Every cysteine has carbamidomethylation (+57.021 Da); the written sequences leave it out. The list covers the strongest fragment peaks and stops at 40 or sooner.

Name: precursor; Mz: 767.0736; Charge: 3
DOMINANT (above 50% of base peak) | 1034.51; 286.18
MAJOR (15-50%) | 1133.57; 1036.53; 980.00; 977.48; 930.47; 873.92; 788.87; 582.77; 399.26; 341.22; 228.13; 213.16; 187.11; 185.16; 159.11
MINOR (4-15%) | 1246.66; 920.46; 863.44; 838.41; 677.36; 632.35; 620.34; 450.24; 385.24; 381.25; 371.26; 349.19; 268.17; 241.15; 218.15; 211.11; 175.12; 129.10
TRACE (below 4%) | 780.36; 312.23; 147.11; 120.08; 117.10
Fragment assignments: -
Likeliest peptide: unidentified

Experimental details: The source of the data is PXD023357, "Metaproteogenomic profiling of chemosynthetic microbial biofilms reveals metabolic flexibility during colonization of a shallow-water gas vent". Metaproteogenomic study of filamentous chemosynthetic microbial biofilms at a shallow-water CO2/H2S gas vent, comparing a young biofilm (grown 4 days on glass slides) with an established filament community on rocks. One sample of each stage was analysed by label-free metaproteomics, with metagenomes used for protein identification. Conditions of this sample: organism: microbial mat metagenome (Epsilon- and Gammaproteobacteria); material: filamentous microbial biofilm; setting: shallow-water marine gas vent, about 3 m depth; extract: total protein, Laemmli buffer and urea, in-gel trypsin digest; method: label-free nanoLC-MS/MS, C18, Q Exactive HF, data-dependent acquisition. The peptides result from digestion with trypsin.